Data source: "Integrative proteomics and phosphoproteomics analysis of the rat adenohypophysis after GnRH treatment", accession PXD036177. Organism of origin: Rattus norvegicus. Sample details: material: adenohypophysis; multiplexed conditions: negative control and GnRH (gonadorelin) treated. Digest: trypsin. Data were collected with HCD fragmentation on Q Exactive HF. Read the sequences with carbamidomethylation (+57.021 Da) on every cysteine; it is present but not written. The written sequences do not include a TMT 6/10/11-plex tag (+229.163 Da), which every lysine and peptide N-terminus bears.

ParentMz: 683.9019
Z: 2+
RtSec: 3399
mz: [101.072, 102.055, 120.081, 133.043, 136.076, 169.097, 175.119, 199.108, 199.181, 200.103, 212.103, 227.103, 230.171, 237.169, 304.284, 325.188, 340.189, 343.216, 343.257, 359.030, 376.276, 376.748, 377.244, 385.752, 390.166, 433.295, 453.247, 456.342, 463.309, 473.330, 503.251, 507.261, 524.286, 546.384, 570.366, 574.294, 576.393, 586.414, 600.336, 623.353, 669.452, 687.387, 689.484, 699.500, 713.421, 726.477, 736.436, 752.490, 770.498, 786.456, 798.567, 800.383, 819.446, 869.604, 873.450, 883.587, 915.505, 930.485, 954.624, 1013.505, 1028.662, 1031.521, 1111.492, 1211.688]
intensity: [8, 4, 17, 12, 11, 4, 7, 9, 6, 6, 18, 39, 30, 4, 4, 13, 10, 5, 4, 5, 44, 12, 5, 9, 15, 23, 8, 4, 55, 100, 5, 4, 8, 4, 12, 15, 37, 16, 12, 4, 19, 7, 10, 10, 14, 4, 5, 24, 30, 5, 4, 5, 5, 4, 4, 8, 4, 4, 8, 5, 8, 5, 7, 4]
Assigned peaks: {"175.12": "y_1 +R", "819.45": "b_5", "102.06": "imm(E)", "120.08": "imm(F)", "230.17": "cleaved tag"}
Match: AELFELLFR
Chance of being right: 0.25
Not ruled out: AEIFEIIFR - 0.25
Leucine and isoleucine cannot be told apart here.
Observed mass: 1365.789 Da
Likely co-fragmented peptide: LLGGVTIAQGGVLPNIQAVLLPK [z=4] - y_1 376.28, b_2 456.34, y_2 473.33, y_3 586.41, b_5 669.45, y_4 699.50, b_6 770.50, y_5 798.57, y_6 869.60, b_7 883.59, b_8 954.62